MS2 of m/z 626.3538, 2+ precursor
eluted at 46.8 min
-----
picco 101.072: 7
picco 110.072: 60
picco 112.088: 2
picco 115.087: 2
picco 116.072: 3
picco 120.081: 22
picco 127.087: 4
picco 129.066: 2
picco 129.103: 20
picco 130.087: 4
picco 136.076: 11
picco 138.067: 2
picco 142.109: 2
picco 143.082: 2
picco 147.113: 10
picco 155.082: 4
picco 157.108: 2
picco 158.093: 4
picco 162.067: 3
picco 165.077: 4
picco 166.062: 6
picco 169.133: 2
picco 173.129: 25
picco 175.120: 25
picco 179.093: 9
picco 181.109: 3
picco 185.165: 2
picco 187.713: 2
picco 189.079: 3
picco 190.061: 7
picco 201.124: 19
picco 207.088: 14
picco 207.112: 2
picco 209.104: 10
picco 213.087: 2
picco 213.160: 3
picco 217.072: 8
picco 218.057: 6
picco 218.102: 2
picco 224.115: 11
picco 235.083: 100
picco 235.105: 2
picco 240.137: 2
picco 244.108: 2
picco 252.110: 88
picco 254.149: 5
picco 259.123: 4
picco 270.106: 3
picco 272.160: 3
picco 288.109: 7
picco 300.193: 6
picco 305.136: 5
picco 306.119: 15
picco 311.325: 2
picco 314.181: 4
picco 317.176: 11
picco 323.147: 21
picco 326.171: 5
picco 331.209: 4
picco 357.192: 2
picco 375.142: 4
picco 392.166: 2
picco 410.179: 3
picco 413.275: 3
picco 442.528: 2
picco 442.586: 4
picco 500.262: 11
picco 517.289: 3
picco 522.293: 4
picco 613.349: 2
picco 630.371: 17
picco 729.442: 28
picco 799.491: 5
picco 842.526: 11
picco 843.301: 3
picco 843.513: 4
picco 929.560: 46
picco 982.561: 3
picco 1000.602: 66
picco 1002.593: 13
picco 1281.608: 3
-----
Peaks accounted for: 110.07 -> immonium H, 112.09 -> immonium R-NH3, 157.11 -> y1-H2O, 158.09 -> y1-NH3, 173.13 -> int(SI-CO), 175.12 -> y1, 181.11 -> int(HA-CO), 185.17 -> int(IV-CO), 201.12 -> int(SI), 209.10 -> int(HA), 213.16 -> int(IV), 224.12 -> a2, 235.08 -> b2-NH3, 244.11 -> int(WG), 252.11 -> b2, 254.15 -> int(ASI-H2O), 272.16 -> int(ASI), 300.19 -> int(SIV), 305.14 -> b3-H2O, 306.12 -> b3-NH3, 314.18 -> y3-NH3, 323.15 -> b3, 331.21 -> y3, 357.19 -> int(LWG), 392.17 -> b4-H2O, 410.18 -> b4, 413.28 -> int(SIVL), 500.26 -> y4-NH3, 517.29 -> y4, 613.35 -> y5-NH3, 630.37 -> y5, 729.44 -> y6, 842.53 -> y7, 929.56 -> y8, 1000.60 -> y9
First choice: NHASIVLWGVR - 99%
Modifications: none
Molecular formula: C57H90N18O14
Theoretical neutral mass: 1250.6884 Da
Explained intensity: 71%
Cleavages seen: 8 of 10
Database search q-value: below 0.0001
Source protein: Beta-galactosidase (lacZ, A0A0B7GXG2)
Protein positions: 383-393
Measured neutral mass: 1250.693 Da

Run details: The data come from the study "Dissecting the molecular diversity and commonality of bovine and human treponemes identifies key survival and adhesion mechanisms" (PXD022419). Sample conditions: material: cell pellet. Digested with trypsin. MS used: Q Exactive.